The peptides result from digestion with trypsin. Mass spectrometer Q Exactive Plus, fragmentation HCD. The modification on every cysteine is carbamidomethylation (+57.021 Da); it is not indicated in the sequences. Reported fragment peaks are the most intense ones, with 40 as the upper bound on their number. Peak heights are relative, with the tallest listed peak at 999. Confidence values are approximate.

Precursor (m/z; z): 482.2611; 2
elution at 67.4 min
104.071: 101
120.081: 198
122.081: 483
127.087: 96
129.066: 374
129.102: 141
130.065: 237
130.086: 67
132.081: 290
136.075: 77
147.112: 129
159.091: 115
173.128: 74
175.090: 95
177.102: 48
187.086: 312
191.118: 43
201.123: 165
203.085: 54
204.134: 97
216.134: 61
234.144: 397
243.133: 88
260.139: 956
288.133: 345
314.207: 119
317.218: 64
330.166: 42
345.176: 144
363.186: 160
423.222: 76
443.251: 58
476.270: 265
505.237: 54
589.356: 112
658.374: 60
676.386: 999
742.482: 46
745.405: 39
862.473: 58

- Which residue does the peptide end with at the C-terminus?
  K, lysine.

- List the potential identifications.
  TWSILESK
Confidence: 0.99

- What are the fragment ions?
  y6+ at 676.386, a2+ at 260.139, y2+ at 234.144, b2+ at 288.133, y4+ at 476.270, int SI at 201.123, y3+ at 363.186, y3-H2O+ at 345.176, y1-H2O+ at 129.102, y1+ at 147.112, int SIL at 314.207, immonium W at 159.091, y5+ at 589.356, int LE at 243.133, y7-NH3++ at 423.222, int SI-CO at 173.128, y1-NH3+ at 130.086, y2-H2O+ at 216.134, y6-H2O+ at 658.374, int SILE at 443.251, y7+ at 862.473, int LES at 330.166

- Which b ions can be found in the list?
  b2.

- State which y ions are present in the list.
  y1, y2, y3, y4, y5, y6 and y7.

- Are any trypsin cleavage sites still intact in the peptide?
  None.

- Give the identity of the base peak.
  The ion y6+ gives the peak at m/z 676.386; it corresponds to the last 6 residues (SILESK), charge 1+.